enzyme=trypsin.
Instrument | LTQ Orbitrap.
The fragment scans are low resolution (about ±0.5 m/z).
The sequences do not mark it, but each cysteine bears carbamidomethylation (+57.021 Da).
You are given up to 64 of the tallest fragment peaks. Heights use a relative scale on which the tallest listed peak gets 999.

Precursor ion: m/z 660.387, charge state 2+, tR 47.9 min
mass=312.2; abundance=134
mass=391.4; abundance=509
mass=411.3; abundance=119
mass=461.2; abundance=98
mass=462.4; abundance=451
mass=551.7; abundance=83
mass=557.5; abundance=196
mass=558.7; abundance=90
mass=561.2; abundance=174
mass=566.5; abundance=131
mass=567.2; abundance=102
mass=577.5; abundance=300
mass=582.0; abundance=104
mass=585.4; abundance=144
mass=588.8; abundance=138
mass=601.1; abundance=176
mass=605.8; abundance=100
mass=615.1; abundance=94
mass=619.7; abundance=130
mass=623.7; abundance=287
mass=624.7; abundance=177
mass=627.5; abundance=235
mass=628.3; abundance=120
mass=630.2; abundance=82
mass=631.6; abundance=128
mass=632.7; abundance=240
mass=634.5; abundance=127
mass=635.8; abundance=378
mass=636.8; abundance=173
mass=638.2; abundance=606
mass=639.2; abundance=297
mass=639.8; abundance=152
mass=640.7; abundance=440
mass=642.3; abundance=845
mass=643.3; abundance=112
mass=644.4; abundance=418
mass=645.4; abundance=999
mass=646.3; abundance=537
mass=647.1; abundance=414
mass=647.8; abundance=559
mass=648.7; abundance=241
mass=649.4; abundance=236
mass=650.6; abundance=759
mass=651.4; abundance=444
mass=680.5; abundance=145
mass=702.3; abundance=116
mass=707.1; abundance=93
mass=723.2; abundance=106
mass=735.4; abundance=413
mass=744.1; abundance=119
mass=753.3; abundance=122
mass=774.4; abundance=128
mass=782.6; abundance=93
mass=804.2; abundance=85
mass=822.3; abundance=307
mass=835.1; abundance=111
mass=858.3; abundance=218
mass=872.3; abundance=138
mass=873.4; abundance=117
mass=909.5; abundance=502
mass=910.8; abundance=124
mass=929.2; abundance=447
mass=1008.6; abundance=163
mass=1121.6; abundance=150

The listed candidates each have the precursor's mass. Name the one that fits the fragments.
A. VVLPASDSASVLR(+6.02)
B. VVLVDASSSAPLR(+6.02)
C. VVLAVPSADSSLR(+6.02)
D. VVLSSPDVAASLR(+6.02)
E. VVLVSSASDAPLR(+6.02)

Candidate E: VVLVSSASDAPLR(+6.02). Matched b and y ions per candidate: 8 for A, 12 for B, 4 for C, 5 for D and 14 for E.

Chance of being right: 99%
Fragment assignments: {"b3+": 312.2, "y3+": 391.4, "b4+": 411.3, "y4+": 462.4, "y5+": 577.5, "b6+": 585.4, "y7+": 735.4, "y8+": 822.3, "b9+": 858.3, "y9+": 909.5, "y10+ or b11-H2O+": 1008.6, "y11+": 1121.6}